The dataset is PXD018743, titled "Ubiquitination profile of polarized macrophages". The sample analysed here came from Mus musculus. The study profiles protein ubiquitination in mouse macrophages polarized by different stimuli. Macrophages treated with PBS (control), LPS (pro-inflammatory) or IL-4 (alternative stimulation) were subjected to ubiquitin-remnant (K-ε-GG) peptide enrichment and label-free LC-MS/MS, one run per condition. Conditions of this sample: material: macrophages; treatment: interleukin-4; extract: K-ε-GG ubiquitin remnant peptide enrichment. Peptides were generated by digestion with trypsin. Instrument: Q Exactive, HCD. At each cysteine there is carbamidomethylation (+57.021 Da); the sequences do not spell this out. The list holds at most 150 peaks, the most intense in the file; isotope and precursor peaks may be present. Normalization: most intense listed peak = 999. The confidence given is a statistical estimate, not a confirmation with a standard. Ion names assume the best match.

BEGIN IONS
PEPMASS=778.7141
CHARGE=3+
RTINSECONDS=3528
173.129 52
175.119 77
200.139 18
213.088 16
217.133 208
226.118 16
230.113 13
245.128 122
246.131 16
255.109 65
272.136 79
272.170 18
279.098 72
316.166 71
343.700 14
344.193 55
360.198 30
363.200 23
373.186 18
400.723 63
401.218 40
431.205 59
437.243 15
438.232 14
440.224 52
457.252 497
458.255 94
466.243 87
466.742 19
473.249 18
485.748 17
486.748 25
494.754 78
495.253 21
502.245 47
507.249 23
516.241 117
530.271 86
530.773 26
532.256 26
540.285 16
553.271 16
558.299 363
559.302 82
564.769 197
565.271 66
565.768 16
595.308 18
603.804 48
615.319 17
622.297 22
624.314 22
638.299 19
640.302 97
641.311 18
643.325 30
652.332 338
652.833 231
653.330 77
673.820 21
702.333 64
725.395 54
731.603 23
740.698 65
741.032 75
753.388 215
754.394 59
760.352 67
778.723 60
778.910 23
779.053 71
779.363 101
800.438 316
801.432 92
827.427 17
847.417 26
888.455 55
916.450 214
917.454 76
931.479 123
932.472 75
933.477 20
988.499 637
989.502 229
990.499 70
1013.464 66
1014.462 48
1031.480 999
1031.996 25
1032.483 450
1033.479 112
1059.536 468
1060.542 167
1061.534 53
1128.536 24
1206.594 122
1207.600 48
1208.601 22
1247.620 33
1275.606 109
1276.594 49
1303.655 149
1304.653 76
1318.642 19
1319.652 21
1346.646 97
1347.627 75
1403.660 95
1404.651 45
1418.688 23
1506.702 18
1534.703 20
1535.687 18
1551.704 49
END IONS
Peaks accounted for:
m/z 175.119: y1
m/z 360.198: y3
m/z 457.252: y4
m/z 558.299: y5
m/z 800.438: y6
m/z 400.723: y6 2+
m/z 931.479: y7
m/z 988.499: y8
m/z 494.754: y8 2+
m/z 1059.536: y9
m/z 530.271: y9 2+
m/z 1206.594: y10
m/z 603.804: y10 2+
m/z 1303.655: y11
m/z 652.332: y11 2+
m/z 1418.688: y12
m/z 1031.996: y18 2+
m/z 272.136: b2
m/z 466.243: b4
m/z 553.271: b5
m/z 640.302: b6
m/z 753.388: b7
m/z 916.450: b8
m/z 1031.480: b9
m/z 516.241: b9 2+
m/z 1128.536: b10
m/z 564.769: b10 2+
m/z 1275.606: b11
m/z 638.299: b11 2+
m/z 1346.646: b12
m/z 673.820: b12 2+
m/z 1403.660: b13
m/z 702.333: b13 2+
m/z 1534.703: b14
m/z 440.224: y4-NH3
m/z 540.285: y5-H2O
m/z 485.748: y8-H2O 2+
m/z 643.325: y11-H2O 2+
m/z 255.109: b2-NH3
m/z 622.297: b6-H2O
m/z 1013.464: b9-H2O
m/z 725.395: a7
m/z 888.455: a8
m/z 1318.642: a12
m/z 1506.702: a14
m/z 213.088: int(DP)
m/z 217.133: int(PF-CO)
m/z 245.128: int(PF)
m/z 279.098: int(YD)
m/z 316.166: int(PFA)
m/z 344.193: int(K[+114.0429]T)
m/z 373.186: int(PFAG)
m/z 431.205: int(GMK[+114.0429])
m/z 502.245: int(AGMK[+114.0429])
m/z 532.256: int(GMK[+114.0429]T)
m/z 246.131: int(PF) M+1
m/z 458.255: y4 M+1
m/z 495.253: y8 2+ M+1
m/z 530.773: y9 2+ M+1
m/z 559.302: y5 M+1
m/z 565.271: b10 2+ M+1
m/z 565.768: b10 2+ M+2
m/z 641.311: b6 M+1
m/z 652.833: y11 2+ M+1
m/z 653.330: y11 2+ M+2
m/z 754.394: b7 M+1
m/z 917.454: b8 M+1
m/z 989.502: y8 M+1
m/z 990.499: y8 M+2
m/z 1014.462: b9-H2O M+1
m/z 1032.483: b9 M+1
m/z 1033.479: b9 M+2
m/z 1060.542: y9 M+1
m/z 1207.600: y10 M+1
m/z 1208.601: y10 M+2
m/z 1304.653: y11 M+1
m/z 1319.652: a12 M+1
m/z 1404.651: b13 M+1
Rank 1: DRPPSSIYDPFAGMK[+114.0429]TPGQR
Est. probability: 0.99
Calculated mass: 2333.1223 Da
Explained intensity: 87%
Cleavages seen: 16 of 19
Source protein: Phosphoinositide 3-kinase adapter protein 1 (Pik3ap1, Q9EQ32)
Species: Mus musculus